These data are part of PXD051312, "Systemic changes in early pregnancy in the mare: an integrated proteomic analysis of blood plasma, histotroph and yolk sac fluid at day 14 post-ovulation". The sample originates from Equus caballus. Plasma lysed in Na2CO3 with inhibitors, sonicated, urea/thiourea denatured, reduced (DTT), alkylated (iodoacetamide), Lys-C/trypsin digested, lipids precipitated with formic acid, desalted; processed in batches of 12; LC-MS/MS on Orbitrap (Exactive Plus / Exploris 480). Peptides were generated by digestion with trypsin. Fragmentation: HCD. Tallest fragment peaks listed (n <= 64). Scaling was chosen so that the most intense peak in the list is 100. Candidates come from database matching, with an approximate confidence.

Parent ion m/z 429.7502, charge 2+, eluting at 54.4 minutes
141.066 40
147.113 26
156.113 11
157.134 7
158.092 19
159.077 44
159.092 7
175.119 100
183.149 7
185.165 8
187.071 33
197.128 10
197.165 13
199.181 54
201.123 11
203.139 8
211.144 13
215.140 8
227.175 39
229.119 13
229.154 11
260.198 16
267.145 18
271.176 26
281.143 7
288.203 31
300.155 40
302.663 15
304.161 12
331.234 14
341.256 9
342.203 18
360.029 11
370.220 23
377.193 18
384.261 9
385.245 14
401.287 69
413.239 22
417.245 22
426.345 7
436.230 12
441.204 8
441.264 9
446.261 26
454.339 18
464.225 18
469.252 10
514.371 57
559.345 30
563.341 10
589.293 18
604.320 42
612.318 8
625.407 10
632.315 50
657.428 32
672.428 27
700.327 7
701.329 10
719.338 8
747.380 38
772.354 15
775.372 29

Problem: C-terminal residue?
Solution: Lysine [K].

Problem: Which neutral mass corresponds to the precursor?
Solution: Result 857.486 Da; calc: (m/z − 1.00728) × 2.

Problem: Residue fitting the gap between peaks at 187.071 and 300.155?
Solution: It works out to 113.084, which fits leucine or isoleucine (L/I) (residue mass 113.084).

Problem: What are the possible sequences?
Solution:
- GELLDAIK: 99%

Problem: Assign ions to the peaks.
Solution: 147.113 is y1; 260.198 is y2; 331.234 is y3; 446.261 is y4; 559.345 is y5; 672.428 is y6; 187.071 is b2; 300.155 is b3; 413.239 is b4; 159.077 is a2; 385.245 is a4; 342.203 is internal LLD
Likely also present: KLVIIEGDLER, charge 3, m/z 428.92; its peaks: 175.119 is y1; 304.161 is y2; 341.256 is b3; 417.245 is y3; 454.339 is b4; 589.293 is y5